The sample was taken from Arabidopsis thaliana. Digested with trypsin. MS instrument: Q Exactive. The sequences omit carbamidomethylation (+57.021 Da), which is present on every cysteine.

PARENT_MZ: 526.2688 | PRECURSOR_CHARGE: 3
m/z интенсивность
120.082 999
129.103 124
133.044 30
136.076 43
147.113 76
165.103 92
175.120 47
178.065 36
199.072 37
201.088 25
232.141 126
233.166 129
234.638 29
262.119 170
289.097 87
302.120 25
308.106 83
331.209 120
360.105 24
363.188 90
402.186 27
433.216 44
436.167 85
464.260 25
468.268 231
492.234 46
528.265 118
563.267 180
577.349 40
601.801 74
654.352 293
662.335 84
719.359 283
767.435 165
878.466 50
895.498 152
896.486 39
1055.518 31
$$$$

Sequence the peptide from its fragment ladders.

Precursor at m/z 526.2688 and 3+, hence neutral mass 1575.785 Da.

y series, C-terminal residue first, counted from water plus a proton (19.018):
y1 175.120: +156.102 = R
y2 232.141: +57.021 = G
y3 331.209: +99.068 = V
y4 468.268: +137.059 = H
y5 654.352: +186.084 = W
y6 767.435: +113.083 = L/I
y7 895.498: +128.063 = Q
y8 1055.518: +160.020 = C(+57.02)
MH+ exceeds the last y ion by 521.27, corresponding to a gap of unknown composition

Partial sequence: {521.27}CQLWHVGR. L = Leu or Ile.

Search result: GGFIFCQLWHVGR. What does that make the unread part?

GGFIF weighs 521.264, for the gap of 521.27.
Calculated mass 1575.777 Da; observed 1575.785 Da.

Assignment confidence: probable, 90%
Also possible: GGIFFCQIWHVGR (outside chance, 10%)
Interpreted peaks for the leading candidate:
- F immonium, 120.082
- C(cam) immonium, 133.044
- y1, 175.120
- y2, 232.141
- y4++, 234.638
- b3, 262.119
- internal CQ, 289.097
- internal FC, 308.106
- y3, 331.209
- internal FCQ, 436.167
- y4, 468.268
- y8++, 528.265
- y9++, 601.801
- y5, 654.352
- y6, 767.435
- y7-NH3, 878.466
- y7, 895.498
- y8, 1055.518